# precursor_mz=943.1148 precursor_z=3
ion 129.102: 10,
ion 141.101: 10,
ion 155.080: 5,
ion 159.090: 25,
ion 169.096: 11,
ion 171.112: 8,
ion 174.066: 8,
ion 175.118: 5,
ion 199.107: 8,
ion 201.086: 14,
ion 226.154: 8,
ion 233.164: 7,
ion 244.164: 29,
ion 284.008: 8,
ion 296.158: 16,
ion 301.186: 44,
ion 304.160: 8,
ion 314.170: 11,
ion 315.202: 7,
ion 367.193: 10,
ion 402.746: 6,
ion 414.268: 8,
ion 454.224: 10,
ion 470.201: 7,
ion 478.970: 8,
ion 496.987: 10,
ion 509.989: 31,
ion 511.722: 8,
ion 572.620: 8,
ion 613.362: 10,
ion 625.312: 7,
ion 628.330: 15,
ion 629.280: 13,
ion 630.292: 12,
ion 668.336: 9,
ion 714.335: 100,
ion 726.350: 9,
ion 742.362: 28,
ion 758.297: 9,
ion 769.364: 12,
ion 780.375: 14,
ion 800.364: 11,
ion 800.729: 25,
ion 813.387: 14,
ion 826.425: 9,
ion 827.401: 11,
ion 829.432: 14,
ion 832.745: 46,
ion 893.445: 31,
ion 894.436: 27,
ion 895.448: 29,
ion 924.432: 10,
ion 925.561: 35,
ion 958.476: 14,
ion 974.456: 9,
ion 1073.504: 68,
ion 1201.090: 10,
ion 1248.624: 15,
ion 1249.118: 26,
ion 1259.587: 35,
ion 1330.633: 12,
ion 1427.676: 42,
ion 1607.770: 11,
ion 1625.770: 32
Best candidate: EALASTGSQAQSAPTPAWDEDTAQIGPK [0.90]
Chemical formula: C120H187N33O46; Monoisotopic mass: 2826.3308 Da; Error: -2.9 ppm; Share of listed intensity explained: 53%; Organism: Homo sapiens; Residues whose order the peaks leave open: E1-A2, A4-A13, P14-T15, D21-T22, A23-Q24, P27-K28
Fragment assignments:
- y1-H2O, 129.102
- int(AP-CO), 141.101
- int(GP), 155.080
- immonium W, 159.090
- int(AP), 169.096
- int(IG), 171.112
- int(PT), 199.107
- b2, 201.086
- y2-H2O, 226.154
- y2, 244.164
- b3-H2O, 296.158
- y3, 301.186
- b3, 314.170
- b4-H2O, 367.193
- y4, 414.268
- b5-H2O, 454.224
- int(PAWD), 470.201
- y6, 613.362
- y11^2+, 630.292
- y13^2+, 714.335
- y15^2+, 813.387
- y8, 829.432
- y9, 958.476
- y10, 1073.504
- y11, 1259.587
- y12, 1330.633
- y13, 1427.676
- y15-H2O, 1607.770
- y15, 1625.770

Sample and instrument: Taxonomy: Homo sapiens. Spectra were acquired by HCD fragmentation.